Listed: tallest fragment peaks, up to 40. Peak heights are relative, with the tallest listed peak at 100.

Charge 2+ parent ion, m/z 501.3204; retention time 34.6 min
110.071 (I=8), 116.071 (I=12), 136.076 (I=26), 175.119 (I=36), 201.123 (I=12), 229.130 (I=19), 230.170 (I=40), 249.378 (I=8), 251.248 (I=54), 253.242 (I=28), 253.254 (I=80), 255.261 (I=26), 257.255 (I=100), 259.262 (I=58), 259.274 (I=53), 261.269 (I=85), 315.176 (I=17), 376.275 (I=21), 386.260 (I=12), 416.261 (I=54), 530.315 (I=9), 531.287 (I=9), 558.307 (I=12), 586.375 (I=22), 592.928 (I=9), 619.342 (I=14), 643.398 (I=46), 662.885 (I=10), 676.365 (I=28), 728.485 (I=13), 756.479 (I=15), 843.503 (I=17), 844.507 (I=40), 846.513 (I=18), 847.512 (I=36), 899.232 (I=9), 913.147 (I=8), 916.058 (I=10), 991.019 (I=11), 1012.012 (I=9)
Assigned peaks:
y1: 175.119
y2-NH3: 229.130
tag ion: 230.170
y4: 416.261
y5: 531.287
b3: 586.375
b4: 643.398
a5: 728.485
b5: 756.479
Interpretation: LK[TMT6plex]DGLAR
Conf.: 0.50
Also possible: IK[TMT6plex]DGIAR (0.50)
Neutral mass: 1000.626 Da

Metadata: Organism(s): Mytilus galloprovincialis. Sample details: run type: fraction series; material: hemocytes; tmt mix: 5 control and 5 Vibrio splendidus infected pools; fraction: high pH fraction 4. Cleaved with trypsin. Acquisition was done on LTQ Orbitrap Elite.